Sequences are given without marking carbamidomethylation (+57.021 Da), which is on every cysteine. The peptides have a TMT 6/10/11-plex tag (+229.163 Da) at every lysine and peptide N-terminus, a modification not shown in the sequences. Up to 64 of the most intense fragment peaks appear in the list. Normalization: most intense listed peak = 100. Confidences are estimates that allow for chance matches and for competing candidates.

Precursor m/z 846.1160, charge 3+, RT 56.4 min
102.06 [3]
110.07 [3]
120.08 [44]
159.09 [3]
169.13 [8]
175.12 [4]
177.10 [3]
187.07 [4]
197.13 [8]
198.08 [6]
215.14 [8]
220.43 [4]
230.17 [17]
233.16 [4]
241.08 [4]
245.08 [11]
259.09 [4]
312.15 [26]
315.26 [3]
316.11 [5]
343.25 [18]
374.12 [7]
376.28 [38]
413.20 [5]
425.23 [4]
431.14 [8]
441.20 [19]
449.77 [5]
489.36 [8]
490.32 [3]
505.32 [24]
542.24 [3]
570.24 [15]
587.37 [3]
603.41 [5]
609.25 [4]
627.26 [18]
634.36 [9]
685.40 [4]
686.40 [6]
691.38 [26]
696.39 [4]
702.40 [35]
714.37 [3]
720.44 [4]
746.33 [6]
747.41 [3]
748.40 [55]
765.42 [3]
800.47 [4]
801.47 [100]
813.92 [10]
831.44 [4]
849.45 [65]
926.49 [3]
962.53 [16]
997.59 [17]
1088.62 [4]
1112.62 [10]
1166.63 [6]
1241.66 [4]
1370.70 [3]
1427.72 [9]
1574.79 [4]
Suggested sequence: LPFDVPVDEEGFITGGEEK (confidence 0.99)
Modifications: only the fixed ones; Formula: C110[13C]8H180N22[15N]2O37; Error: +4.4 ppm; Explained intensity: 85%; Bonds covered: 16 of 18; From protein: CoB--CoM heterodisulfide reductase iron-sulfur subunit A family protein (DQK91_00235, A0A6P1ZKR0); Order taken from the database: P2-F3, P6-V7
Ion assignments: E immonium 102.06, F immonium 120.08, int VP-CO 169.13, int EG 187.07, int VP 197.13, int IT 215.14, whole tag 230.17, int EE-H2O 241.08, int DE 245.08, int EE 259.09, int DVP 312.15, a1 315.26, int EEG 316.11, b1 343.25, int DEE 374.12, y1 376.28, y6^2 425.23, int DEEG 431.14, int PVDE 441.20, y2 505.32, int PVDEE 570.24, b3 587.37, int PVDEEG 627.26, y3 634.36, y4 691.38, b4 702.40, y5 748.40, b5 801.47, y6-H2O 831.44, y6 849.45, y7 962.53, b7 997.59, b8 1112.62, y9 1166.63, b9 1241.66, b10 1370.70, b11 1427.72, b12 1574.79

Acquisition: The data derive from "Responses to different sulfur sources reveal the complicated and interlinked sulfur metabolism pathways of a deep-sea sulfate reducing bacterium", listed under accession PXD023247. The sample was taken from Oceanidesulfovibrio marinus. The sample: run type: fraction series; strain: CS1; material: cells. Enzymatic digestion was performed using trypsin. The instrument was Q Exactive Plus, and the fragmentation method was HCD.